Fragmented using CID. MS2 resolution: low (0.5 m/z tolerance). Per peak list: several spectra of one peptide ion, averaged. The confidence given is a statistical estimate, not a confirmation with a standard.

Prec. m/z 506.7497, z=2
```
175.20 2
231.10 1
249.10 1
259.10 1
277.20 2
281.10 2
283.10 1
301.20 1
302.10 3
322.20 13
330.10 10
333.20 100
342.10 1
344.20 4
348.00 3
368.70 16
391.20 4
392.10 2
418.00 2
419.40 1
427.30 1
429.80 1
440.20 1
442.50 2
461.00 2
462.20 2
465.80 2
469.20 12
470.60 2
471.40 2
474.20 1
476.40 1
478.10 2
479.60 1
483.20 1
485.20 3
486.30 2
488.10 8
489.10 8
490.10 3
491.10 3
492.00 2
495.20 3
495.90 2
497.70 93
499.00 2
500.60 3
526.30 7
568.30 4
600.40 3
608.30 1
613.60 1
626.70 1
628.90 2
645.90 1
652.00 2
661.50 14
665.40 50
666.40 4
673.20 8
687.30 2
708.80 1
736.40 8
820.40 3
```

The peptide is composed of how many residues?
Residues: 8.

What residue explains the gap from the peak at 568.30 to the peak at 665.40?
Gap of 97.10 observed, consistent with residue mass 97.05 for proline (P).

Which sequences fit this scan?
EFAPVM(ox)FR
ID confidence: secure, 99%
Other possibilities: none in contention

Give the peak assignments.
[(175.20, "y1"), (322.20, "y2"), (469.20, "y3"), (568.30, "y4"), (665.40, "y5"), (333.20, "y5++"), (736.40, "y6"), (368.70, "y6++"), (330.10, "b3-H2O"), (526.30, "b5-H2O"), (820.40, "b7-H2O"), (497.70, "precursor-H2O++"), (666.40, "y5 iso1")]

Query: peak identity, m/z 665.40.
At m/z 665.40 the ion is y5, which denotes the last 5 residues (PVMFR), charge 1+.